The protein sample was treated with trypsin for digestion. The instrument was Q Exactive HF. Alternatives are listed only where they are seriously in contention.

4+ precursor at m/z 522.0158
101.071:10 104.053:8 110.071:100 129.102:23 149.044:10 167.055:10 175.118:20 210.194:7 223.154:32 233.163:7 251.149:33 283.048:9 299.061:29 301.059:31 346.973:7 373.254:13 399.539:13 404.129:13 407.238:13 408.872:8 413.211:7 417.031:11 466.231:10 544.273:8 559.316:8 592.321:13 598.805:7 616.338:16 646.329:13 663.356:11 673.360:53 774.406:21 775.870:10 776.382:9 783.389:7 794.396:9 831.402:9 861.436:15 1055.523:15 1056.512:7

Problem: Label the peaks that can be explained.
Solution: 175.118 = y(1) +R; 373.254 = y(3) +VV; 559.316 = y(5) +GE; 616.338 = y(6) +G; 673.360 = y(7) +G; 774.406 = y(8) +T; 861.436 = y(9) +S; 1055.523 = y(11) +GH; 646.329 = y(13) 2+ +HV; 775.870 = y(16) 2+ +GAM; 251.149 = b(2) +HL; 407.238 = b(4) +GV; 592.321 = b(6) +QG; 663.356 = b(7) +A; 794.396 = b(8) +M; 466.231 = b(9) 2+ +H; 544.273 = b(11) 2+ +VG; 408.872 = b(12) 3+ +H; 831.402 = y(17)-NH3 2+; 776.382 = b(8)-H2O; 223.154 = a(2); 101.071 = imm. Q; 104.053 = imm. M; 110.071 = imm. H

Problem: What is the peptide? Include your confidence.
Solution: HLGVQGAMHVGHSTGGGEVVR
Confidence: secure

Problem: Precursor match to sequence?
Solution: The error is +0.3 ppm, given a calculated m/z of 522.0156.

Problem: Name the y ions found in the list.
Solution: y1, y3, y5, y6, y7, y8, y9, y11, y13 and y16.

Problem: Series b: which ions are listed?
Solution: b2, b4, b6, b7, b8, b9, b11 and b12.